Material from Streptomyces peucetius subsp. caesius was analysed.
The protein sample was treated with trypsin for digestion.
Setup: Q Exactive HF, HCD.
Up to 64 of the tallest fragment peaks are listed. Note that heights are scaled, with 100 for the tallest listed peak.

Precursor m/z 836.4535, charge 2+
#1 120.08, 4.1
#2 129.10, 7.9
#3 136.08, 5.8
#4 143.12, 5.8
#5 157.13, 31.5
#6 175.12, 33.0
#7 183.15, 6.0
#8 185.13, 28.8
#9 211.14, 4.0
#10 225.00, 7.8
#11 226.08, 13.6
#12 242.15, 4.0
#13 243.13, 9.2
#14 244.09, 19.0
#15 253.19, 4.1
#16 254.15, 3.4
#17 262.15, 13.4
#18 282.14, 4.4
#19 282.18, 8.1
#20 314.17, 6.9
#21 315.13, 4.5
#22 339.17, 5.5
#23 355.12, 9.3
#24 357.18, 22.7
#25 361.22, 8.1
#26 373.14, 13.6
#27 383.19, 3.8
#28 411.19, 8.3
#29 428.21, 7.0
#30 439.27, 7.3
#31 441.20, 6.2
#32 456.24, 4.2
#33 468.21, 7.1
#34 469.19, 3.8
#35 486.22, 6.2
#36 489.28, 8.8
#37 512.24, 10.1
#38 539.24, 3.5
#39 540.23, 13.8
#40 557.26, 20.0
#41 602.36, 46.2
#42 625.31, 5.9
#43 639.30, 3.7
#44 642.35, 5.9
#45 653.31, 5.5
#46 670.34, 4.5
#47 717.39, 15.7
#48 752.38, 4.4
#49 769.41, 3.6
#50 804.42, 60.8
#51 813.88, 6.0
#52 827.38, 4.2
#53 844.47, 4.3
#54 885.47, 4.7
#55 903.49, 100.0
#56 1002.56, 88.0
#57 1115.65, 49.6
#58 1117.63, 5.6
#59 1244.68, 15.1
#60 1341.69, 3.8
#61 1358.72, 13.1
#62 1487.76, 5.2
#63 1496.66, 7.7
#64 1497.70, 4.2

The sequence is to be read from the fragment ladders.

For the precursor at m/z 836.4535 in charge state 2+, the neutral mass is 1670.892 Da.

y ladder, read from the C-terminal end, beginning with water plus a proton (19.018):
y1 175.12: +156.10 = R
y2 262.15: +87.03 = S
y3 361.22: +99.07 = V
y4 489.28: +128.06 = Q
y5 602.36: +113.08 = L/I
y6 717.39: +115.03 = D
y7 804.42: +87.03 = S
y8 903.49: +99.07 = V
y9 1002.56: +99.07 = V
y10 1115.65: +113.09 = L/I
y11 1244.68: +129.03 = E
y12 1358.72: +114.04 = N
MH+ exceeds the last y ion by 313.18, corresponding to an unresolved gap

From the N-terminus, the b series, with one proton (1.007) as its origin:
b2 185.13: +184.12 = a gap (could be A + L/I, in either order)
b3 314.17: +129.04 = E
b4 428.21: +114.04 = N
b5 557.26: +129.05 = E
b6 670.34: +113.08 = L/I
b7 769.41: +99.07 = V

These singly charged ions give only part of the sequence: <184.12>ENELVVSDLQVSR. Read L as L or I.

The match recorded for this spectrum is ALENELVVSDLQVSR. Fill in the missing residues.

184.12: AL, 184.121 by calculation
Calculated mass 1670.884 Da; observed 1670.892 Da.

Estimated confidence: 99%
Assignments: 157.13 (a2), 175.12 (y1), 185.13 (b2), 226.08 (internal EN-H2O), 242.15 (internal LQ), 243.13 (internal LE), 244.09 (internal EN), 262.15 (y2), 314.17 (b3), 339.17 (internal LEN-H2O), 355.12 (internal ENE-H2O), 357.18 (internal LEN), 361.22 (y3), 373.14 (internal ENE), 411.19 (b4-NH3), 428.21 (b4), 486.22 (internal LENE), 489.28 (y4), 540.23 (b5-NH3), 557.26 (b5), 602.36 (y5), 653.31 (b6-NH3), 670.34 (b6), 717.39 (y6), 752.38 (b7-NH3), 769.41 (b7), 804.42 (y7), 885.47 (y8-H2O), 903.49 (y8), 1002.56 (y9), 1115.65 (y10), 1244.68 (y11), 1341.69 (y12-NH3), 1358.72 (y12)